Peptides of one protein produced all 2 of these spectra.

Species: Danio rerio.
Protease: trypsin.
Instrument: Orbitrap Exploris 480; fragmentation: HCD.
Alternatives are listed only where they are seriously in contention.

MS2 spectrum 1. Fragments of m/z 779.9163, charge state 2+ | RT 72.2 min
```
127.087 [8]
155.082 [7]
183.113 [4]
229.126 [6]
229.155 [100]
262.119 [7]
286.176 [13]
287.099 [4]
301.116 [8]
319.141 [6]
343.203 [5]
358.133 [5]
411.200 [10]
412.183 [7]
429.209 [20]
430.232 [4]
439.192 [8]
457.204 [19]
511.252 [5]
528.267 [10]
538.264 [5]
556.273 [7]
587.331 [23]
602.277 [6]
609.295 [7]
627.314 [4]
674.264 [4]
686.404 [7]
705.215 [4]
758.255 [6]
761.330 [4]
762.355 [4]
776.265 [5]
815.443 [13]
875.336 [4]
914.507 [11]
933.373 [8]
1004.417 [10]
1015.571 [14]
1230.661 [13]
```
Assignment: VTQSQTVEVPFRPA
Conf.: 99%
Peak labels:
```
127.087 [8] [none]
155.082 [7] [none]
183.113 [4] [b2-H2O]
229.126 [6] [none]
229.155 [100] [none]
262.119 [7] [none]
286.176 [13] [none]
287.099 [4] [none]
301.116 [8] [none]
319.141 [6] [none]
343.203 [5] [y3]
358.133 [5] [none]
411.200 [10] [none]
412.183 [7] [none]
429.209 [20] [none]
430.232 [4] [none]
439.192 [8] [none]
457.204 [19] [none]
511.252 [5] [none]
528.267 [10] [none]
538.264 [5] [none]
556.273 [7] [none]
587.331 [23] [y5]
602.277 [6] [none]
609.295 [7] [none]
627.314 [4] [b6-H2O]
674.264 [4] [none]
686.404 [7] [y6]
705.215 [4] [none]
758.255 [6] [none]
761.330 [4] [none]
762.355 [4] [none]
776.265 [5] [none]
815.443 [13] [y7]
875.336 [4] [none]
914.507 [11] [y8]
933.373 [8] [none]
1004.417 [10] [none]
1015.571 [14] [y9]
1230.661 [13] [y11]
```

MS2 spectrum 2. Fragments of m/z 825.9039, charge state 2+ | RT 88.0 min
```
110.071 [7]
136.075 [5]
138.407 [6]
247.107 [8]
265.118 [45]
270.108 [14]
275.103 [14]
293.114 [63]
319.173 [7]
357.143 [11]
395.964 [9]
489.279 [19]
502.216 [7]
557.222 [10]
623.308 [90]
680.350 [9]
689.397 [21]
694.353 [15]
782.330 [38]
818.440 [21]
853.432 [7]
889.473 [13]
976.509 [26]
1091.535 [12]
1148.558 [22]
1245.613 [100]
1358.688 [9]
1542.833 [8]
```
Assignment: EYLPGDSAESLGLSGR
Conf.: 99%
Peak labels:
```
110.071 [7] [none]
136.075 [5] [imm. Y]
138.407 [6] [none]
247.107 [8] [none]
265.118 [45] [a2]
270.108 [14] [internal-PGD]
275.103 [14] [b2-H2O]
293.114 [63] [b2]
319.173 [7] [y3]
357.143 [11] [internal-PGDS]
395.964 [9] [none]
489.279 [19] [y5]
502.216 [7] [none]
557.222 [10] [internal-PGDSAE]
623.308 [90] [y13++]
680.350 [9] [none]
689.397 [21] [y7]
694.353 [15] [none]
782.330 [38] [none]
818.440 [21] [y8]
853.432 [7] [none]
889.473 [13] [y9]
976.509 [26] [y10]
1091.535 [12] [y11]
1148.558 [22] [y12]
1245.613 [100] [y13]
1358.688 [9] [y14]
1542.833 [8] [none]
```

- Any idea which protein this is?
  Cytoplasmic aconitate hydratase (aco1, F1QM42).

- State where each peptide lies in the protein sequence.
  VTQSQTVEVPFRPA (68-81), EYLPGDSAESLGLSGR (817-832).

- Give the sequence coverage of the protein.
  The protein has 890 residues and they cover 30 of them (3%).